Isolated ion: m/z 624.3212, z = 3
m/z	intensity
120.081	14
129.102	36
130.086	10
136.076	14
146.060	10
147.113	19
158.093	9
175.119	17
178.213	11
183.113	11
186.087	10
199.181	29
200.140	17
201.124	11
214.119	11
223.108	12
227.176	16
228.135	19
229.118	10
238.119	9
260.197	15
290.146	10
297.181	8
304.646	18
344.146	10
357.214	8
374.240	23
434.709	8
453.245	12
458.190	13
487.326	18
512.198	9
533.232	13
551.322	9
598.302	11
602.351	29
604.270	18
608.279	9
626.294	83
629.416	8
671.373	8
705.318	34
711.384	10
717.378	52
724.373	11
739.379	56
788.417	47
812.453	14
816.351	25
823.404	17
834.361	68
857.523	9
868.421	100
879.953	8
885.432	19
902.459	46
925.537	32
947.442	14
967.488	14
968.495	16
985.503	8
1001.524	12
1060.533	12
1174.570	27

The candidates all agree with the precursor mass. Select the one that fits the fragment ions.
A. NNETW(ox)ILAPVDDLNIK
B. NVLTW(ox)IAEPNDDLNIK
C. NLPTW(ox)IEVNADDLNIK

Select C (NLPTW(ox)IEVNADDLNIK). Matched b and y ions per candidate: 6 for A, 7 for B and 10 for C.

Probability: 99%
Fragment matches:
ion	m/z
y_1-H2O	129.10
y_1-NH3	130.09
y_1	147.11
a_2	200.14
b_2	228.14
y_2	260.20
int DDL	344.15
y_3-NH3	357.21
y_3	374.24
int DDLN	458.19
y_4	487.33
y_5	602.35
y_6	717.38
b_6-NH3	724.37
y_7	788.42
y_8-NH3	885.43
y_8	902.46
y_9	1001.52